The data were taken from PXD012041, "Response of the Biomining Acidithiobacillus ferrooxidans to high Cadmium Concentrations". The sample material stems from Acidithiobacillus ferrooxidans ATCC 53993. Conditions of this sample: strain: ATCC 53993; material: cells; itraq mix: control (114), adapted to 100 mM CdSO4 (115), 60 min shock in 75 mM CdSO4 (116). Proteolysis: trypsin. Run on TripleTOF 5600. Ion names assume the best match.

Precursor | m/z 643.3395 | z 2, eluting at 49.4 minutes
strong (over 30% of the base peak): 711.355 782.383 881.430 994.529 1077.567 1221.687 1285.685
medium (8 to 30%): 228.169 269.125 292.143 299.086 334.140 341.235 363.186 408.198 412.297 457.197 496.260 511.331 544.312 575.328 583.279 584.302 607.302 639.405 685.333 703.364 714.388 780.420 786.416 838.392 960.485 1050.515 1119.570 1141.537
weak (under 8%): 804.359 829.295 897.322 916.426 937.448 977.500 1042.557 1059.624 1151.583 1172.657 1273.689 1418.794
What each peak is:
496.260: y4
583.279: y5 +S
711.355: y7 +GA
782.383: y8 +A
881.430: y9 +V
994.529: y10 +I
292.143: b1 +(+144.10)-M(+15.99)
575.328: b4 +IVA
977.500: y10-NH3
511.331: b4-CH4SO
Candidate: (+144.10)-M(+15.99)IVAGASAYSR
Probability correct: 99%
Lower-ranked matches: none in contention
Elemental formula: C52[13C]3H92N15[15N]O17S | Monoisotopic mass: 1284.6618 Da | Precursor mass error: +2.1 ppm | Matched intensity: 36% | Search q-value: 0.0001 | Source protein: Serine hydroxymethyltransferase (glyA, B5ELV3) | Protein positions: 170-180 | Precursor neutral mass: 1284.664 Da | Order taken from the database: G5-A6, A8-R11